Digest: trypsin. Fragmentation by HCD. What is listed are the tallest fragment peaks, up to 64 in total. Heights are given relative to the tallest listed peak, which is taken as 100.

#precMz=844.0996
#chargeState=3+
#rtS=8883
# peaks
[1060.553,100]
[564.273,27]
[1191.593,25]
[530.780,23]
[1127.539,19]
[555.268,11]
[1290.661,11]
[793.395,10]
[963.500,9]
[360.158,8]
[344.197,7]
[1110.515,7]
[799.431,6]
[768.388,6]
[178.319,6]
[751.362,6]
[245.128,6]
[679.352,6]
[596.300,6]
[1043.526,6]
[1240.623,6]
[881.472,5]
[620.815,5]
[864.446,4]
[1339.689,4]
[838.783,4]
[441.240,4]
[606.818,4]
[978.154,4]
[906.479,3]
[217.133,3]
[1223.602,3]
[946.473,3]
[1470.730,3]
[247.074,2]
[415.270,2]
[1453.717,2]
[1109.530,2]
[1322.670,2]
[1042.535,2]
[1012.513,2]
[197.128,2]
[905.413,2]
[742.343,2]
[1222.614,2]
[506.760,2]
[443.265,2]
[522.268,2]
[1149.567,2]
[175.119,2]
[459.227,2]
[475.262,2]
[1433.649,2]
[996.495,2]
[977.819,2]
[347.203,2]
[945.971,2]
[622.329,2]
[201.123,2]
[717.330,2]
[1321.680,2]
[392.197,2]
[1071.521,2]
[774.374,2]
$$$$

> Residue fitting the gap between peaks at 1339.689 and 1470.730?
Observed difference: 131.041. Matching residue: methionine (M). Residue mass: 131.040.

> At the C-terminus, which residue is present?
Arginine [R].

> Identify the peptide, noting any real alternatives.
QEKPDAVLMDIVMPGLNGFQATR, 99%

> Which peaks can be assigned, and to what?
175.119 (y1), 247.074 (internal MD), 347.203 (y3), 360.158 (internal LMD), 441.240 (b8++), 459.227 (internal VLMD), 475.262 (y4), 506.760 (b9++), 522.268 (y10-NH3++), 530.780 (y10++), 555.268 (b10-H2O++), 564.273 (b10++), 596.300 (y11++), 620.815 (b11++), 622.329 (y5), 679.352 (y6), 751.362 (b7-NH3), 768.388 (b7), 793.395 (y7), 864.446 (b8-NH3), 881.472 (b8), 906.479 (y8), 945.971 (b18-H2O++), 946.473 (y9-NH3), 963.500 (y9), 1012.513 (b9), 1042.535 (y10-H2O), 1043.526 (y10-NH3), 1060.553 (y10), 1109.530 (b10-H2O), 1110.515 (b10-NH3), 1127.539 (b10), 1191.593 (y11), 1222.614 (b11-H2O), 1223.602 (b11-NH3), 1240.623 (b11), 1290.661 (y12), 1321.680 (b12-H2O), 1322.670 (b12-NH3), 1339.689 (b12), 1453.717 (b13-NH3), 1470.730 (b13)

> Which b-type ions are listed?
b7, b8, b9, b10, b11, b12 and b13.